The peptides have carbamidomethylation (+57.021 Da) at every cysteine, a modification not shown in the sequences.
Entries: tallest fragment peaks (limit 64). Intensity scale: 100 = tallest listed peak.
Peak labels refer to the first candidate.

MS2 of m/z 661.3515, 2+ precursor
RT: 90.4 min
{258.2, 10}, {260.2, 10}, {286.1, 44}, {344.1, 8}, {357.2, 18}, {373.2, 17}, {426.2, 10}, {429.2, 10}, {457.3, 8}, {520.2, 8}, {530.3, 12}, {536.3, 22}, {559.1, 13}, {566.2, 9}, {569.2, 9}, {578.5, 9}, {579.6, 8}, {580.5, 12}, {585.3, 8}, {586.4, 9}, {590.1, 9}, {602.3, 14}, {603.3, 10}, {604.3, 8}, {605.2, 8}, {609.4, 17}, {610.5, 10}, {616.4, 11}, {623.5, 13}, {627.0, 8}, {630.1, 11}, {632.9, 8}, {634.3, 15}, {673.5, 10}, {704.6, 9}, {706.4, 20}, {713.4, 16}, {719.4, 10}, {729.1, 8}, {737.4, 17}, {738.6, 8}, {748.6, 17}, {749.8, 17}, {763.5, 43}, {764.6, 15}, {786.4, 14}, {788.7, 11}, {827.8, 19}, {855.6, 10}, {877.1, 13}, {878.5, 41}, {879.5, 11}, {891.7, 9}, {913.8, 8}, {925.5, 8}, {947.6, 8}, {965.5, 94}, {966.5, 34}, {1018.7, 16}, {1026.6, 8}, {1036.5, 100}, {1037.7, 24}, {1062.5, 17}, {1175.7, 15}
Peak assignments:
260.2: y2
373.2: y3
536.3: y4
706.4: y6
763.5: y7
878.5: y8
965.5: y9
1036.5: y10
286.1: b3
357.2: b4
616.4: b7
786.4: b9
1062.5: b11
1175.7: b12
426.2: b5-H2O
258.2: a3
764.6: y7 isotope
879.5: y8 isotope
966.5: y9 isotope
1037.7: y10 isotope
Candidate: DGLASDGGLYILK
Confidence: 99%
Chemical formula: C59H96N14O20
Precursor mass error: -3.1 ppm
Bond coverage: 9 of 12
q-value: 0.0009
Observed mass: 1320.688 Da

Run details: Recorded for this sample: organism: Lotmaria passim; material: extracellular polymeric substances with extracellular vesicles from promastigotes; time: late-log phase; extract: 100,000 x g ultracentrifugation pellet, in-gel trypsin digest. The protease used was trypsin. Fragmentation was carried out by CID, with LTQ Orbitrap Velos as the instrument. Fragment masses are of low resolution, good to about 0.5 m/z.